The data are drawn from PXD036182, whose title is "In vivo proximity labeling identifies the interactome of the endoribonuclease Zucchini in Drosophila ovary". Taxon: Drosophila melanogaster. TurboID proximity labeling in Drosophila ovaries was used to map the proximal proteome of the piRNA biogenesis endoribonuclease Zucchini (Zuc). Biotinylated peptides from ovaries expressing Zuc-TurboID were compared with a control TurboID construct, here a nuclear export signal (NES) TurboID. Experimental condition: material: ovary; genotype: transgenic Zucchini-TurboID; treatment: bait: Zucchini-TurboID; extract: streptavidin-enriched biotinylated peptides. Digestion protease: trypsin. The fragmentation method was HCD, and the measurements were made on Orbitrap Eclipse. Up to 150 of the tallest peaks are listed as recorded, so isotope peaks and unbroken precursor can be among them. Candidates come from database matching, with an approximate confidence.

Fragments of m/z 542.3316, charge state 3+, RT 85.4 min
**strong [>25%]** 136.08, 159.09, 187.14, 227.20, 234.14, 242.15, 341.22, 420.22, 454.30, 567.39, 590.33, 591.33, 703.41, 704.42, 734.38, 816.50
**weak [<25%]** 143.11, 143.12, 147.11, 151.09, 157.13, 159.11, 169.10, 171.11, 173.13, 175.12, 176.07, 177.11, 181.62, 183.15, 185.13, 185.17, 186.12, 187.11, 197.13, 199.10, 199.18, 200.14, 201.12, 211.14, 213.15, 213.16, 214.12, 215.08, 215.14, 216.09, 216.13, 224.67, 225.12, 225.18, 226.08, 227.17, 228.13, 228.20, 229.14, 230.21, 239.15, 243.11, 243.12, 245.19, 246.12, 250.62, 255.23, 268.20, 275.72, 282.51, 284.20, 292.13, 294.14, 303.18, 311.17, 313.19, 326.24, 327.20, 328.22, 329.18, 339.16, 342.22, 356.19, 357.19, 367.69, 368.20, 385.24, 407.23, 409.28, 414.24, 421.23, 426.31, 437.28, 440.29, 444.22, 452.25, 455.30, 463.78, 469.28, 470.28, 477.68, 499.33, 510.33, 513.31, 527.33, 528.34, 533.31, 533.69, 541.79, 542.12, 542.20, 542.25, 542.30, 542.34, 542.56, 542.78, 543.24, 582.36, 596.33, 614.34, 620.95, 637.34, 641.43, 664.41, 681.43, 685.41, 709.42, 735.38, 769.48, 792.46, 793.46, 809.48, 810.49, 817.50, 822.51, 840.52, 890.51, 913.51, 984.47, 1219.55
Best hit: LQVLLNQLLGIWSK (very strong)
Formula: C77H129N19O19
Calculated mass: 1623.9712 Da
Precursor mass error: +1.1 ppm
Share of listed intensity explained: 55%
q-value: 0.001
Precursor neutral mass: 1623.973 Da
Cleavage: one end was not made by the enzyme
Residues whose order the peaks leave open: L1-Q2
Annotation:
- 703.41: y(6)
- 590.33: y(5)
- 341.22: b(3)
- 242.15: b(2)
- 454.30: b(4)
- 420.22: y(3)
- 159.09: immonium W
- 704.42: y(6) M+1
- 816.50: y(7)
- 234.14: y(2)
- 591.33: y(5) M+1
- 567.39: b(5)
- 809.48: b(7)
- 792.46: b(7)-NH3
- 228.13: int QV
- 681.43: b(6)
- 227.17: int LL
- 147.11: y(1)
- 533.31: y(4)
- 213.16: int VL
- 199.18: int LL-CO
- 284.20: int LLG
- 810.49: b(7) M+1
- 243.11: int NQ
- 469.28: int LLNQ
- 455.30: b(4) M+1
- 664.41: b(6)-NH3
- 216.13: y(2)-H2O
- 470.28: int LGIW
- 143.12: int LG-CO
- 356.19: int LNQ
- 225.12: b(2)-NH3
- 357.19: int GIW
- 437.28: b(4)-NH3
- 342.22: b(3) M+1
- 426.31: a(4)
- 421.23: y(3) M+1
- 444.22: int GIWS
- 817.50: y(7) M+1
- 185.17: int VL-CO
- 793.46: b(7)-NH3 M+1
- 685.41: y(6)-H2O
- 463.78: y(8)-H2O 2+
- 326.24: int VLL
- 440.29: int VLLN
- 200.14: int QV-CO
- 171.11: int LG